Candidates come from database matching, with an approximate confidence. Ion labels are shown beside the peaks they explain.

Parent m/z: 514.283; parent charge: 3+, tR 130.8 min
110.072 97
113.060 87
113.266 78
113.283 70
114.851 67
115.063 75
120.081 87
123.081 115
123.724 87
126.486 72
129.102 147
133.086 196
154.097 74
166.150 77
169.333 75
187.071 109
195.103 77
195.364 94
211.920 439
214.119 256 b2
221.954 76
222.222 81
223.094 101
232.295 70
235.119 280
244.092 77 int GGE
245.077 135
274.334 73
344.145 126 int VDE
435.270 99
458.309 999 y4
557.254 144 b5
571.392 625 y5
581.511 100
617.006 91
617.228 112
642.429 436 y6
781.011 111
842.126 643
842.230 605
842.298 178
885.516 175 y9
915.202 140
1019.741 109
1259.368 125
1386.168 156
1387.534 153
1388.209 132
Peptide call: VNVDEVGGEALGRLL (confidence 0.90)
Monoisotopic mass: 1539.8257 Da; Intensity explained: 33%; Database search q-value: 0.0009; Neutral mass: 1539.827 Da

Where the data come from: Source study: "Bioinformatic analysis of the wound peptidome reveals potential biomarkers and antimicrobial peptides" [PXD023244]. Source organism: Homo sapiens. The sample: material: wound fluid; method: Q Exactive HF-X, label free, data-dependent acquisition. The workflow contained no protease digestion step.